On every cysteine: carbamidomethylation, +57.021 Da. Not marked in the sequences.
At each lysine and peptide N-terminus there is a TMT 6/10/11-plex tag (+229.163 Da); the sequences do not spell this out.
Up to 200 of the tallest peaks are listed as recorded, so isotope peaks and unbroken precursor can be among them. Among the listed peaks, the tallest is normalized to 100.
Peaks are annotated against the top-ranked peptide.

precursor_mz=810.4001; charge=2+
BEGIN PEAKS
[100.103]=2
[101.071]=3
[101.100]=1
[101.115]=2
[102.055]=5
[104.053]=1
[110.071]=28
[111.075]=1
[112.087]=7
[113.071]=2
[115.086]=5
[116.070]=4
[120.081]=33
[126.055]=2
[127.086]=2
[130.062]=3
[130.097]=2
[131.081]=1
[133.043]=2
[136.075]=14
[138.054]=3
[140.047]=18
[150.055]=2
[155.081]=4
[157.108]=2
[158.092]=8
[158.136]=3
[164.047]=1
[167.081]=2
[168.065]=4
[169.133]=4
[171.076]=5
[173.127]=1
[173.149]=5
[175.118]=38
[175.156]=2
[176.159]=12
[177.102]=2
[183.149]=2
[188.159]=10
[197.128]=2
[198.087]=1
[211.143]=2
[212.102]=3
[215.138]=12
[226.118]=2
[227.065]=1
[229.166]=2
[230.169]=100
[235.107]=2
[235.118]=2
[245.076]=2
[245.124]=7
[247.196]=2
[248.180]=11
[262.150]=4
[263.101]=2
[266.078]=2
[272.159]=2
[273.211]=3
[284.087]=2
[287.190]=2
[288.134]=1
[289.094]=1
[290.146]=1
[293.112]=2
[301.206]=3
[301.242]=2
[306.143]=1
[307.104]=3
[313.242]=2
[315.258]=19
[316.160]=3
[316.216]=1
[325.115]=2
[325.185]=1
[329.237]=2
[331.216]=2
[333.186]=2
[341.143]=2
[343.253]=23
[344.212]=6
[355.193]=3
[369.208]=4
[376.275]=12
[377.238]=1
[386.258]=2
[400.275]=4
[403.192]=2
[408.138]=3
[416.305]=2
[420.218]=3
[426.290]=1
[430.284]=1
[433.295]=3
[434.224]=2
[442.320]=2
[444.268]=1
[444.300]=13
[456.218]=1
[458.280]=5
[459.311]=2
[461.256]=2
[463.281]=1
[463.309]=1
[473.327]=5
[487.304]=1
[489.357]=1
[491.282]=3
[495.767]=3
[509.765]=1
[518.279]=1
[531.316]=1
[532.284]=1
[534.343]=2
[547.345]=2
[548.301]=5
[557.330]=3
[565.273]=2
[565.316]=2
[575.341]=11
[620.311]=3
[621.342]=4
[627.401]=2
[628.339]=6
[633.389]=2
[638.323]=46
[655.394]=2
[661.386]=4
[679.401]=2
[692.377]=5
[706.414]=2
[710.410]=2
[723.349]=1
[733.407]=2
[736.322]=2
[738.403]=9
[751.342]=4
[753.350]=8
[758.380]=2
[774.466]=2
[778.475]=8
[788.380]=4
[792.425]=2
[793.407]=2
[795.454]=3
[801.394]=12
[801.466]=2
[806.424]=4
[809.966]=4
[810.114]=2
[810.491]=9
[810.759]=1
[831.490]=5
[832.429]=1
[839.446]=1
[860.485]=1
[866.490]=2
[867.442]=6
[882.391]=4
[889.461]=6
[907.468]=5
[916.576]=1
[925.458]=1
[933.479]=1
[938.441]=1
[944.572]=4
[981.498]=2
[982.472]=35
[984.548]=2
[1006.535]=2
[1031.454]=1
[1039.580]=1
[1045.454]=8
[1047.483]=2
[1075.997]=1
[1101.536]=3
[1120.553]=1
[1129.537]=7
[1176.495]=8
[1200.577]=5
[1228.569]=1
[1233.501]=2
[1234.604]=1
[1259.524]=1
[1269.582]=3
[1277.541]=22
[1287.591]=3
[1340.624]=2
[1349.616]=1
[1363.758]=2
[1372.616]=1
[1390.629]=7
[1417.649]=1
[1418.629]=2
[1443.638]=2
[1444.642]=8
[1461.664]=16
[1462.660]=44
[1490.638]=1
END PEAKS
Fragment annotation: intact tag 230.169, y6 638.323, y1 175.118, b6 982.472, F immonium 120.081, b1 343.253, y11 1277.541, a1 315.258, Y immonium 136.075, b2 444.300, parent-18^2 801.394, b3 575.341, b4 738.403, y7 753.350, y1-17 158.092, y9 1045.454, y10 1176.495, b7 1129.537, R-17 immonium 112.087, y2-17 245.124, b5 867.442, b8 1200.577, E immonium 102.055, y8 882.391, y2 262.150, y3-17 316.160, int. YED 408.138, y6-18 620.311, b3-18 557.330, y4 420.218, y3 333.186, a3 547.345, y4-17 403.192, y1-18 157.108, int. DF 263.101, y7-17 736.322, int. DF-28 235.107, int. ED 245.076, int. YE 293.112, b10-18 1340.624, a2 416.305, a4 710.410, int. FAS 306.143, int. ED-18 227.065, M immonium 104.053, y11-18 1259.524, a5 839.446, int. FAS-18 288.134, b2-18 426.290
Call: LTMYEDFASASR - 99%
Precursor error: -0.5 ppm
Explained intensity: 49%
Backbone bonds with an ion: 11 of 11
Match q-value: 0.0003
From protein: SOSS complex subunit A homolog (NEMVEDRAFT_v1g114, A7SWE7)
Residues: 655-666
Taxon: Nematostella vectensis
Neutral mass: 1618.786 Da
Order taken from the database: none

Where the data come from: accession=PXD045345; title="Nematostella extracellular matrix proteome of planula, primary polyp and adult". Organism(s): Nematostella vectensis. The sample: material: decellularized mesoglea (extracellular matrix). Digest: trypsin. The instrument in this experiment was Q Exactive.